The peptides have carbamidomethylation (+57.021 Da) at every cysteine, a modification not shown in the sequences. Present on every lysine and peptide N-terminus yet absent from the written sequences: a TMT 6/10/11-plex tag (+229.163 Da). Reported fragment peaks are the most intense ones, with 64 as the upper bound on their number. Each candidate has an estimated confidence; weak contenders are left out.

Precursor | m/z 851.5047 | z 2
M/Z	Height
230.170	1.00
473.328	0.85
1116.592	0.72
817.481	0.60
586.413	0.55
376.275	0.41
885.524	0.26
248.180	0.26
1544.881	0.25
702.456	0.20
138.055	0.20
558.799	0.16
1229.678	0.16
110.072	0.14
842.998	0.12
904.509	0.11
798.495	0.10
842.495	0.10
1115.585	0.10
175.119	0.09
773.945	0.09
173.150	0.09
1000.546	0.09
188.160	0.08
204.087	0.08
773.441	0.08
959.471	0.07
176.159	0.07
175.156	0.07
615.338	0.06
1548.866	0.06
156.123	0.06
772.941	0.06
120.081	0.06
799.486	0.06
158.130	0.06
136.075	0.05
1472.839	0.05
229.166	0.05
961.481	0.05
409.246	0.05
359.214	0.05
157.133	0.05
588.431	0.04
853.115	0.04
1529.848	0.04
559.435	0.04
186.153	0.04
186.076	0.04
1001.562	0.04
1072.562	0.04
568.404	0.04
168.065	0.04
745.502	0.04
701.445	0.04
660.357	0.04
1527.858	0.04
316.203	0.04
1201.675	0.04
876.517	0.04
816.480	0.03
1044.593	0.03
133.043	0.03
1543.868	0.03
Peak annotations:
y1+	376.28
y2+	473.33
y3+	586.41
y4+	701.45
y5+	798.50
y6+	885.52
y7+	1000.55
y8+	1115.59
b2+	702.46
b3+	817.48
b4+	904.51
b5+	1001.56
b6+	1116.59
b6++	558.80
b7+	1229.68
b7++	615.34
y3-H2O+	568.40
a1+	559.44
a4+	876.52
a7+	1201.68
parent-H2O++	842.50
parent-NH3++	843.00
whole tag	230.17
Candidate: KDDSPDLPK - 99%
Calculated mass: 1700.9917 Da
Error: +1.8 ppm
Intensity explained: 67%
Backbone bonds with an ion: 8 of 8
Protein match: Albumin (ALB, P02769)

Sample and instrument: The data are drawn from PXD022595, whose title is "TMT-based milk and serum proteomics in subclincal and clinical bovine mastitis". Species sampled: Bos taurus. Protein digestion was performed with trypsin. The mass spectrometer was Q Exactive.